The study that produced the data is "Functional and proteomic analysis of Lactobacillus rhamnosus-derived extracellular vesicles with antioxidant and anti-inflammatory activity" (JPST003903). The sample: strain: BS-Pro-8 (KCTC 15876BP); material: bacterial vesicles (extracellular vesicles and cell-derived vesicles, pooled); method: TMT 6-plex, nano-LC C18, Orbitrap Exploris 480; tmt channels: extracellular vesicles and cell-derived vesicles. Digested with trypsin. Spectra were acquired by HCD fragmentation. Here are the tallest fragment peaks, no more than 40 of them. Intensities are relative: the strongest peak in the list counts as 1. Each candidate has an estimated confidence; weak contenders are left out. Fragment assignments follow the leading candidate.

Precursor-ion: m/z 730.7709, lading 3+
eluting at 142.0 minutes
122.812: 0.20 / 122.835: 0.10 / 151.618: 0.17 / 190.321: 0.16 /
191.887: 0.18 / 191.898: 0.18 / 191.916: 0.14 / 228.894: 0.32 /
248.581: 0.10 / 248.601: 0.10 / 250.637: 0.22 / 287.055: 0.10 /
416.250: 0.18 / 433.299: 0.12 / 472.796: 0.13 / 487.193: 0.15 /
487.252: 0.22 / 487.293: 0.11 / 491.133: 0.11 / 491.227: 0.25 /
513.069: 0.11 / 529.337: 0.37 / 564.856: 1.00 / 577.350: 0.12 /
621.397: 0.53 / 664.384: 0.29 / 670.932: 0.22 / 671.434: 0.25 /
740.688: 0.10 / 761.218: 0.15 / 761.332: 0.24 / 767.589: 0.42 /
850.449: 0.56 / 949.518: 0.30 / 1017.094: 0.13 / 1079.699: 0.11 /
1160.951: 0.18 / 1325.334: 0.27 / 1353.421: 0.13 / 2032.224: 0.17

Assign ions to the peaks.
[(416.250, "b3^2"), (433.299, "y2"), (472.796, "b4^2"), (529.337, "b5^2"), (564.856, "b6^2"), (577.350, "y4"), (621.397, "b7^2"), (664.384, "y5"), (670.932, "b8^2"), (671.434, "b8^2 isotope"), (850.449, "y7"), (949.518, "y8")]

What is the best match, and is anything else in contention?
(+229.16)-K(+229.16)DEILAIVGESGSGK(+229.16)
ID confidence: secure, 99%

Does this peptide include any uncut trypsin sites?
No cut occurred after K1, so the count is 1.

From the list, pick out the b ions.
b3, b4, b5, b6, b7 and b8.